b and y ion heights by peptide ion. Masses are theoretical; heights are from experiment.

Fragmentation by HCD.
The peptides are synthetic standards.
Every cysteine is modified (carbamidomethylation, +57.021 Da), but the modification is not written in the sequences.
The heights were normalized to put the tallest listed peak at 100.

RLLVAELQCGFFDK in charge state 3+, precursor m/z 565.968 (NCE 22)
147.113  6% "y1"
262.140  11% "y2"
270.192  1% "b2"
277.195  4% "b5++"
341.716  11% "b6++"
383.277  6% "b3"
387.168  10% "y6++"
398.258  17% "b7++"
409.208  12% "y3"
451.197  10% "y7++"
462.287  6% "b8++"
482.345  24% "b4"
507.739  9% "y8++"
542.303  5% "b9++"
553.382  29% "b5"
556.277  6% "y4"
570.813  1% "b10++"
613.298  33% "y5"
644.348  1% "b11++"
682.425  100% "b6"
773.329  51% "y6"
795.509  19% "b7"
901.387  21% "y7"
923.567  9% "b8"
1014.471  5% "y8"
1143.514  1% "y9"

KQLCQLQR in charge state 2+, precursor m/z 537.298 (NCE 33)
175.119  74% "y1"
257.161  12% "b2"
303.178  8% "y2"
416.262  9% "y3"
473.250  8% "y7++"
544.320  9% "y4"
704.351  53% "y5"
817.435  100% "y6"
945.493  60% "y7"

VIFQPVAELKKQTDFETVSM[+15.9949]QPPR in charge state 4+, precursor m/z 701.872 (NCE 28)
175.119  11% "y1"
185.116  10% "y3++"
213.160  100% "b2"
272.172  9% "y2"
322.663  6% "y5++"
360.228  13% "b3"
366.179  23% "y6++"
369.224  69% "y3"
415.713  7% "y7++"
466.237  8% "y8++"
488.287  12% "b4"
497.283  31% "y4"
585.340  3% "b5"
625.340  3% "b16+++"
644.318  24% "y5"
731.350  98% "y6"
773.067  77% "y20+++"
815.753  8% "y21+++"
830.419  100% "y7"
840.406  6% "y14++"
864.776  99% "y22+++"
902.470  13% "y23+++"
931.467  28% "y8"
960.996  4% "y16++"
988.030  6% "b17++"
1025.517  5% "y17++"
1060.509  5% "y9"
1061.036  5% "y18++"
1159.096  42% "y20++"

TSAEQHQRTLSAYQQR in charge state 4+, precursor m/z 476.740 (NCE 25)
175.119  1% "y1"
189.087  10% "b2"
216.122  1% "y3++"
260.124  1% "b3"
297.653  5% "y4++"
303.178  12% "y2"
333.172  1% "y5++"
376.688  1% "y6++"
384.863  1% "b10+++"
389.167  1% "b4"
413.874  2% "b11+++"
431.236  24% "y3"
437.553  1% "b12+++"
463.244  2% "y11+++"
469.726  2% "b8++"
505.931  3% "y12+++"
520.249  1% "b9++"
548.945  5% "y13+++"
561.804  4% "y9++"
572.624  93% "y14+++"
576.791  4% "b10++"
577.280  2% "b15+++"
594.299  10% "y4"
601.635  100% "y15+++"
620.307  9% "b11++"
625.834  7% "y10++"
655.826  19% "b12++"
665.337  4% "y5"
694.363  6% "y11++"
737.358  4% "b13++"
752.369  6% "y6"
758.392  4% "y12++"
801.387  1% "b14++"
822.914  2% "y13++"
865.453  1% "y7"
966.500  1% "y8"

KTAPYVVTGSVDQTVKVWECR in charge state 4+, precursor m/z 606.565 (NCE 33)
175.119  100% "y1"
301.187  6% "b3"
330.689  7% "b6++"
335.150  29% "y2"
380.224  4% "b7++"
398.240  8% "b4"
430.747  9% "b8++"
439.221  4% "y6++"
459.258  12% "b9++"
464.192  8% "y3"
539.279  4% "y8++"
561.303  55% "b5"
603.308  18% "y9++"
650.271  28% "y4"
660.372  76% "b6"
660.822  24% "y10++"
710.356  18% "y11++"
749.340  21% "y5"
753.872  20% "y12++"
759.440  19% "b7"
782.383  60% "y13++"
832.907  53% "y14++"
877.435  20% "y6"
882.441  16% "y15++"
976.503  11% "y7"
1077.551  11% "y8"

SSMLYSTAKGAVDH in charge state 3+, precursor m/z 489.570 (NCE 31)
156.077  61% "y1"
175.071  35% "b2"
271.104  20% "y2"
306.112  9% "b3"
313.666  4% "y6++"
349.185  3% "y7++"
370.172  6% "y3"
399.709  11% "y8++"
419.196  3% "b4"
441.209  4% "y4"
443.225  39% "y9++"
498.231  31% "y5"
524.757  100% "y10++"
581.299  83% "y11++"
626.326  16% "y6"
646.819  39% "y12++"
690.335  8% "y13++"
697.363  12% "y7"
798.410  14% "y8"
885.442  29% "y9"
1048.506  15% "y10"
1161.590  2% "y11"